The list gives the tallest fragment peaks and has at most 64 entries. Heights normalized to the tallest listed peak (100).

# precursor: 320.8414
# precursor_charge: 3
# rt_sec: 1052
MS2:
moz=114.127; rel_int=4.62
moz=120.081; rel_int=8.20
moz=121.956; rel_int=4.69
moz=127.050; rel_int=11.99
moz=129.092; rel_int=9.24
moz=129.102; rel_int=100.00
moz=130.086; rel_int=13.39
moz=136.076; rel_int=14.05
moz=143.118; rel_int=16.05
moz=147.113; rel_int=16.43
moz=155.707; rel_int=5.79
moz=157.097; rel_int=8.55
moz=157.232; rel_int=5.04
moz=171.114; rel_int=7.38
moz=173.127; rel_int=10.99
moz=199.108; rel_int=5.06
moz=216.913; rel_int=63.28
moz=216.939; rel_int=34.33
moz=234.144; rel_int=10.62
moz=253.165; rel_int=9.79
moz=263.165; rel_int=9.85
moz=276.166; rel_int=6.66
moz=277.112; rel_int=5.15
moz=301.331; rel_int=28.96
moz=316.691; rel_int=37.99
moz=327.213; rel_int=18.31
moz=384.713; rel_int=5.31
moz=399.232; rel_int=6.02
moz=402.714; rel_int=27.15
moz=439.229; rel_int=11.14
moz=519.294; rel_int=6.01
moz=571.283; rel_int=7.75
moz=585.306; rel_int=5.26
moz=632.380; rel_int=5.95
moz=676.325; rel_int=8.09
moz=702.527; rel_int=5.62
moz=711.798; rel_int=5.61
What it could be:
1. GVGDLRESK (confidence 99%)
PTMs: none; Theoretical neutral mass: 959.5036 Da; Precursor mass error: -1.3 ppm; Bonds covered: 5 of 8; From protein: Serine and arginine-rich splicing factor 11 (Srsf11, E9Q6E5); Location: 488-496
Interpreted peaks:
a2	129.102
y1-NH3	130.086
y1	147.113
b2	157.097
y2	234.144
y5(2+)	316.691
y7(2+)	402.714
y4	519.294
y5	632.380

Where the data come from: Taxon: Mus musculus. Sample details: strain: C57BL/10J; extract: SDS lysate, MED FASP LysC and trypsin digest. Digestion enzyme: trypsin. Tandem mass spectra were obtained on Q Exactive HF by means of HCD fragmentation.